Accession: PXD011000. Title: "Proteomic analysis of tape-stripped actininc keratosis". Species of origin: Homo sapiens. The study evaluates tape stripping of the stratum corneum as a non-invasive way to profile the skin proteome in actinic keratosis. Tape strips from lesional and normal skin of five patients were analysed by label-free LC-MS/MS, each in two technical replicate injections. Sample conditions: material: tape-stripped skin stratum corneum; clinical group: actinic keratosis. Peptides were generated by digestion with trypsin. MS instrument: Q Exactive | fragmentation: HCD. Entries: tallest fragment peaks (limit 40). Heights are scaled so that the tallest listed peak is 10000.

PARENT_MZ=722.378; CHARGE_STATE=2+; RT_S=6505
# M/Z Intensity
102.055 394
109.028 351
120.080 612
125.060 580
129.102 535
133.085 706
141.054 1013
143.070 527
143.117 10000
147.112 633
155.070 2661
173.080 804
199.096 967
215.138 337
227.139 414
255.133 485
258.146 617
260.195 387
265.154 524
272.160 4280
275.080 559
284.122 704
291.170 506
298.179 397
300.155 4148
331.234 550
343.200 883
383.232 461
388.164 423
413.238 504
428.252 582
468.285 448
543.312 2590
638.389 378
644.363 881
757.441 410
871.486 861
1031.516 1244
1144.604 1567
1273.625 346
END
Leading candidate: [Carbamidomethyl]-LEIC[Carbamidomethyl]NLTPDALK
ID confidence: 80%
Runners-up: LE[Carbamidomethyl]IC[Carbamidomethyl]NLTPDALK (confidence 5%)
Same sequence; the site is what is uncertain.
Protein's organism: Homo sapiens
Precursor neutral mass: 1442.741 Da
Marked peaks for the leading candidate: 147.11 is y1, 260.20 is y2, 331.23 is y3, 543.31 is y5, 644.36 is y6, 757.44 is y7, 871.49 is y8, 1031.52 is y9, 1144.60 is y10, 1273.63 is y11, 300.16 is b2, 413.24 is b3, 129.10 is y1-H2O, 428.25 is y4-H2O, 143.12 is a1, 272.16 is a2, 215.14 is int. LT, 275.08 is int. C[Carbamidomethyl]N, 284.12 is int. PDA, 388.16 is int. IC[Carbamidomethyl]N, 102.06 is immonium E